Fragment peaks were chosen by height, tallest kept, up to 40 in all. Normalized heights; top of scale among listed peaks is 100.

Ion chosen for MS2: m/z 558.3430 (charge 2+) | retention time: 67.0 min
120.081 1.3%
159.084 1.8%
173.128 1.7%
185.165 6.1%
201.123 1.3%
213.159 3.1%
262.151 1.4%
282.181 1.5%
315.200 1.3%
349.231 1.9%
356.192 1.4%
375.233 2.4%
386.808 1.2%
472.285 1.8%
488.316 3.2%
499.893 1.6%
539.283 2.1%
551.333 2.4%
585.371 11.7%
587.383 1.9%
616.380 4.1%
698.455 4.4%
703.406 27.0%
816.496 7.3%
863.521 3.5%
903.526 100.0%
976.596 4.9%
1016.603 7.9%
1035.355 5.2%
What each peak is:
262.151 y2
375.233 y3
488.316 y4
616.380 y5
703.406 y6
816.496 y7
903.526 y8
1016.603 y9
213.159 b2
282.181 b3-H2O
185.165 a2
173.128 internal LS-CO
201.123 internal LS
Interpretation: VLSLSQILSR (confidence 99%)
PTMs: none; Elemental formula: C49H90N14O15; Calculated mass: 1114.6710 Da; Precursor mass error: +0.4 ppm; Explained intensity: 78%; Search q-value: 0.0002; Residues whose order the peaks leave open: S9-R10

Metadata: Sample source (organism): Chlamydomonas reinhardtii. Experimental condition: material: cells, membrane-enriched pellet; treatment: UV-B; time: 16 h; medium: High Salt Medium. The proteins had been digested by trypsin. Instrument = Q Exactive HF.